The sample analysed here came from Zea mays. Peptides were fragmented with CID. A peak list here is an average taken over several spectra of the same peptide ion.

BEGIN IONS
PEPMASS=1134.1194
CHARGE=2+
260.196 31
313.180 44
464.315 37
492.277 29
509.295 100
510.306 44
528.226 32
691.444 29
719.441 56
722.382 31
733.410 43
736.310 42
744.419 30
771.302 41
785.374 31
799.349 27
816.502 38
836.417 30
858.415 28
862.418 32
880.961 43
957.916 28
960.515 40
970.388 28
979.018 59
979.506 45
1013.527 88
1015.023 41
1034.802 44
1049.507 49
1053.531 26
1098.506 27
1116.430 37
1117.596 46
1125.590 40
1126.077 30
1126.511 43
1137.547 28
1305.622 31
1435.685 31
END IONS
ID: QIAPVPIIVEASNATTC[Carbamidomethyl]ELLK - 0.90
Mods: carbamidomethylation on C17
Intensity explained: 36%
Bond coverage: 7 of 20
Assignments: 509.295 (b5), 1013.527 (y19++), 719.441 (b7), 1049.507 (y9), 313.180 (b3), 510.306 (b5 iso1), 1125.590 (parent-NH3++), 1435.685 (y13), 260.196 (y2), 1126.077 (parent-NH3++ iso1), 492.277 (b5-NH3), 691.444 (a7)